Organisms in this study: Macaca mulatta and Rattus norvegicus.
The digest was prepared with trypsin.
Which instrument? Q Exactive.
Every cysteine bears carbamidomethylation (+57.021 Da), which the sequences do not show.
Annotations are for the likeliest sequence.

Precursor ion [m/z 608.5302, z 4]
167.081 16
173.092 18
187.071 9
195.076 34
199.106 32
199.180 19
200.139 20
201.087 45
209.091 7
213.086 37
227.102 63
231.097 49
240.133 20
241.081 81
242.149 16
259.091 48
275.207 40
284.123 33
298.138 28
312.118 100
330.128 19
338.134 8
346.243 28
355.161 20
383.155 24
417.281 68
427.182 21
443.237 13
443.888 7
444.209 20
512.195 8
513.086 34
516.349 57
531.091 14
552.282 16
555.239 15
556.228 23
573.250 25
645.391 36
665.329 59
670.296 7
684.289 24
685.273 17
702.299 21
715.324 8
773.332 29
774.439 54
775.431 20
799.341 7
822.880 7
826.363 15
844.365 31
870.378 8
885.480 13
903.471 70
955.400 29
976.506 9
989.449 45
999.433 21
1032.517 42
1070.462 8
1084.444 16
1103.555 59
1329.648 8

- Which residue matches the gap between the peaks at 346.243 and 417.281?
  Gap 71.038: alanine (A), residue mass 71.037.

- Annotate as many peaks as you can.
  y2: 275.21
y3: 346.24
y4: 417.28
y5: 516.35
y6: 645.39
y7: 774.44
y8: 903.47
y9: 1032.52
y10: 1103.56
y10++: 552.28
y12: 1329.65
y12++: 665.33
y12+++: 443.89
y15++: 822.88
b2: 259.09
b3: 330.13
b8: 844.37
y8-H2O++: 443.24
b2-H2O: 241.08
b3-H2O: 312.12
b4-H2O: 383.16
b5-H2O: 512.20
b9-H2O: 955.40
b10-H2O: 1084.44
a2: 231.10
internal-EA-CO: 173.09
internal-GE: 187.07
internal-EP-CO: 199.11
internal-AK: 200.14
internal-EA: 201.09
internal-EP-H2O: 209.09
internal-EP: 227.10
internal-VAA: 242.15
internal-PEA: 298.14
internal-EPEA: 427.18
internal-EEKG: 444.21

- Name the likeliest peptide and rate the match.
  * EEAAEEKGEEPEAEEEEVAAKK (99%)

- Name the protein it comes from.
  Neurofilament medium polypeptide (NEFM, F6XT64, Macaca mulatta), residues 490 to 511 (not unique: other genes encoding it, 1).

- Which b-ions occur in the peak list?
  b2, b3 and b8.

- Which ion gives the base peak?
  The ion observed at m/z 312.118 is b3-H2O. It represents the first 3 residues (EEA), charge 1+ after loss of water.